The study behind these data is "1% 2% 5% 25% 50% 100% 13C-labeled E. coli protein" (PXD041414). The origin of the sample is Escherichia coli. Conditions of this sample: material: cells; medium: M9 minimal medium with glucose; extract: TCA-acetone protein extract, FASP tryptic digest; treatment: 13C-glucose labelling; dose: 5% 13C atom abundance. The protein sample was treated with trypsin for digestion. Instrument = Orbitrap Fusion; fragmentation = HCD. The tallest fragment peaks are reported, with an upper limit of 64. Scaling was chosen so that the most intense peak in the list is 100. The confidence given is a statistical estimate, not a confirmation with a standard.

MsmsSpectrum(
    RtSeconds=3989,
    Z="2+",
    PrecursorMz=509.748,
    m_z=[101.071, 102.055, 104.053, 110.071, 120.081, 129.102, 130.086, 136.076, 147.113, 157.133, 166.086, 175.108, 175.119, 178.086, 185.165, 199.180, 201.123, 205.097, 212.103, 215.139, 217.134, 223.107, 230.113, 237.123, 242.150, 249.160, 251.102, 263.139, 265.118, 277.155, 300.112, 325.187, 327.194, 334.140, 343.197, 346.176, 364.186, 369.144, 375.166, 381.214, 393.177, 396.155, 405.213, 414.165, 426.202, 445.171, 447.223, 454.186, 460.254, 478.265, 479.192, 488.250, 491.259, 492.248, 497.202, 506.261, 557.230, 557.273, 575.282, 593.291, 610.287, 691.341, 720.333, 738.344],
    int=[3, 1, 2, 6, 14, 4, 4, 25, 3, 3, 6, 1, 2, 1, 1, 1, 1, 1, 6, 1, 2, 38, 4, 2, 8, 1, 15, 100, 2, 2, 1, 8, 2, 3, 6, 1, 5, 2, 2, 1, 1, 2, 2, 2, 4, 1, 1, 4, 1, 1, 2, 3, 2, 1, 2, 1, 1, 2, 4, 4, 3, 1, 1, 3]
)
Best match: SYLQTYPF
ID confidence: very strong
Formula: C50H67N9O14 | Calculated mass: 1017.4807 Da | Cleavages seen: 6 of 7 | Protein: NH(3)-dependent NAD(+) synthetase (nadE, Q8XDZ9) | Protein positions: 32-39 | Taxon: Escherichia coli | Observed mass: 1017.481 Da | Specificity: one end was not made by the enzyme | Stretches of unproven order: S1-Y2
Assigned peaks: 166.086 = y1 +F; 263.139 = y2 +P; 426.202 = y3 +Y; 251.102 = b2 +SY; 364.186 = b3 +L; 492.248 = b4 +Q; 593.291 = b5 +T; 346.176 = b3-H2O; 575.282 = b5-H2O; 738.344 = b6-H2O; 223.107 = a2; 212.103 = int(QT-H2O); 230.113 = int(QT); 237.123 = int(TY-CO); 242.150 = int(LQ); 249.160 = int(YL-CO); 265.118 = int(TY); 277.155 = int(YL); 325.187 = int(LQT-H2O); 343.197 = int(LQT); 375.166 = int(QTY-H2O); 393.177 = int(QTY); 405.213 = int(YLQ); 506.261 = int(YLQT); 101.071 = Q immonium; 120.081 = F immonium; 136.076 = Y immonium